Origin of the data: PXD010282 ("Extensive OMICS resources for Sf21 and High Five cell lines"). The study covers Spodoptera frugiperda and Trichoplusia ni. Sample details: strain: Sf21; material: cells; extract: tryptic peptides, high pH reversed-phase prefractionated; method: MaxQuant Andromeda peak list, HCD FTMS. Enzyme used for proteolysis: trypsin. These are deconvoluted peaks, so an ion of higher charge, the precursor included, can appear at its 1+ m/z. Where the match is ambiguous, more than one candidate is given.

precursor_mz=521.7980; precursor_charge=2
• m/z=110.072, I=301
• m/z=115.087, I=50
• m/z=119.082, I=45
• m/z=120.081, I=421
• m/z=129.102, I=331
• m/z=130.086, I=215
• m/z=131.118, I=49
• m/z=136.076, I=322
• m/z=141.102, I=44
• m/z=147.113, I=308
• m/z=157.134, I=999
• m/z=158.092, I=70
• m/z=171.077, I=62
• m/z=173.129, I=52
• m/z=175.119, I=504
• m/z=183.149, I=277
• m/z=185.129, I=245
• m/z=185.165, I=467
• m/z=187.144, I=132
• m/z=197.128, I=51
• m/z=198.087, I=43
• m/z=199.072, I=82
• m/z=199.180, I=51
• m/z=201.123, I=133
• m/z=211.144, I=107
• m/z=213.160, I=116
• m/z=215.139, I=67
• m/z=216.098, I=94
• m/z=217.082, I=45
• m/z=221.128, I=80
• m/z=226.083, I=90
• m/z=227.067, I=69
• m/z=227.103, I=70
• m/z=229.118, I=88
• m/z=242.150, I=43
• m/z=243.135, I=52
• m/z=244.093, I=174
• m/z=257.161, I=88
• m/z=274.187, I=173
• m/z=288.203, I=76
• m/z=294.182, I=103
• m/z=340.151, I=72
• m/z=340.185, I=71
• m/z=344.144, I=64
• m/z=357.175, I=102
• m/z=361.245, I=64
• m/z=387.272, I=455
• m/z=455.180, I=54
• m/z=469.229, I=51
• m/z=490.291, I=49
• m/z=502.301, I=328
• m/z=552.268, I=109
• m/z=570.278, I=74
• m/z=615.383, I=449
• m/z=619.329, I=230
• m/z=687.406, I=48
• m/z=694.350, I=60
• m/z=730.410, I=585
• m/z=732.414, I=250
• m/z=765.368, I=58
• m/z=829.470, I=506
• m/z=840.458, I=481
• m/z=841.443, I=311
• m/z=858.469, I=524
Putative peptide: ALQDLDIVR
Chance of being right: 0.99
Close rivals: none close
Formula: C45H79N13O15; Matched intensity: 55%; Backbone bonds with an ion: 7 of 8
Fragment ions: 157.13 -> a2 | 730.41 -> y6 | 858.47 -> y7 | 175.12 -> y1 | 840.46 -> y7-H2O | 185.17 -> int IV-CO | 387.27 -> y3 | 615.38 -> y5 | 502.30 -> y4 | 841.44 -> y7-NH3 | 185.13 -> b2 | 244.09 -> int QD | 274.19 -> y2 | 201.12 -> int DL-CO | 213.16 -> int IV | 357.18 -> int LQD | 216.10 -> int QD-CO | 257.16 -> y2-NH3 | 229.12 -> int DL | 158.09 -> y1-NH3 | 344.14 -> int DLD | 242.15 -> int LQ